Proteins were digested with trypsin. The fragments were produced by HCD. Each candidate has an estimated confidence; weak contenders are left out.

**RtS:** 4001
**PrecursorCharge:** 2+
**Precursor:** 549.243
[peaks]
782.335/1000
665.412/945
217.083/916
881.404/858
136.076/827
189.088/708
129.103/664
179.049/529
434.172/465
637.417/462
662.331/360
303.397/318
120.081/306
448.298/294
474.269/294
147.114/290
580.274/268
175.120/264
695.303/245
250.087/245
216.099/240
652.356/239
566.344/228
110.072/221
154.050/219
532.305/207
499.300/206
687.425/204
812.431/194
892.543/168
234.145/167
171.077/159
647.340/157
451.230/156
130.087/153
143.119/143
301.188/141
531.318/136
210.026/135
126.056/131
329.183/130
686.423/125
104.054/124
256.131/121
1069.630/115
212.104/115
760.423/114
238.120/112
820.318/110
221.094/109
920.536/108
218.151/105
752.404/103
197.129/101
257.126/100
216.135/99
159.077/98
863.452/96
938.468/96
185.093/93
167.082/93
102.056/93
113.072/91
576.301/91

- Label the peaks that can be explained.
  imm. E	102.056
imm. F	120.081
y1	175.120
a2	189.088
b2	217.083
y3	451.230
y4	580.274
y5	695.303
y6	782.335
y7	881.404

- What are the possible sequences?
  - SEVSDEFER (0.99)

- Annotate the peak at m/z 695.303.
  It is y5 at m/z 695.303: the last 5 residues (DEFER), charge 1+.

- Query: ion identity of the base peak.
  That's y6 at m/z 782.335, in other words the last 6 residues (SDEFER), charge 1+.

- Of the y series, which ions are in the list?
  y1, y3, y4, y5, y6 and y7.